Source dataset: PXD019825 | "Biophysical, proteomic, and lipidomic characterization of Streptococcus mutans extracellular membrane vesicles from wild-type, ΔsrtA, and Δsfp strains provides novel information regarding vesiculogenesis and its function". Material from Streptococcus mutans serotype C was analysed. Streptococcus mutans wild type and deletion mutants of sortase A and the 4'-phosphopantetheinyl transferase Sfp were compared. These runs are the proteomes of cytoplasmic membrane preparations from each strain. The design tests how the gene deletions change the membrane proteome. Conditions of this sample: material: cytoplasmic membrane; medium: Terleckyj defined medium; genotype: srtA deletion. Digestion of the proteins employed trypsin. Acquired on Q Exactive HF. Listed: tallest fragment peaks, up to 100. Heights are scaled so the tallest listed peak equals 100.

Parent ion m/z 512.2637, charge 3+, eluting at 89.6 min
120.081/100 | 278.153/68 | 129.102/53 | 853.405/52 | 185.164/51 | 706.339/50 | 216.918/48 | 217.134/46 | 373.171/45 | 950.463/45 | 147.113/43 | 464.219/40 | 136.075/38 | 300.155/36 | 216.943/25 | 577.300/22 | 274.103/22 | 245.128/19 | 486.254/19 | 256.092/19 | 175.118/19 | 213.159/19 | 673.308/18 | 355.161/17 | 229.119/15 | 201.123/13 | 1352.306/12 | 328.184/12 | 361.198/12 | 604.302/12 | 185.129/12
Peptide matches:
1. IVDSAVPFELADMK: 0.99
Mods: none
Formula: C69H111N15O22S
Error: -3.7 ppm
Matched intensity: 78%
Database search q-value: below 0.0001
Source protein: ATP-dependent Clp protease ATP-binding subunit (IGS65_006955, A0AAX1K1P5)
Location: 255-268
Taxon: Streptococcus mutans
Stretches of unproven order: I1-V2, S4-A5, A11-D12
Identified fragments:
| m/z | ion |
|---|---|
| 120.081 | immonium F |
| 278.153 | y2 |
| 129.102 | y1-H2O |
| 853.405 | y7 |
| 185.164 | a2 |
| 706.339 | y6 |
| 217.134 | int(PF-CO) |
| 373.171 | int(VDSA) |
| 950.463 | y8 |
| 147.113 | y1 |
| 464.219 | y4 |
| 300.155 | int(LAD) |
| 577.300 | y5 |
| 274.103 | int(DSA) |
| 245.128 | int(PF) |
| 486.254 | b5 |
| 256.092 | int(DSA-H2O) |
| 213.159 | b2 |
| 328.184 | b3 |
| 604.302 | y11++ |
| 185.129 | int(LA) |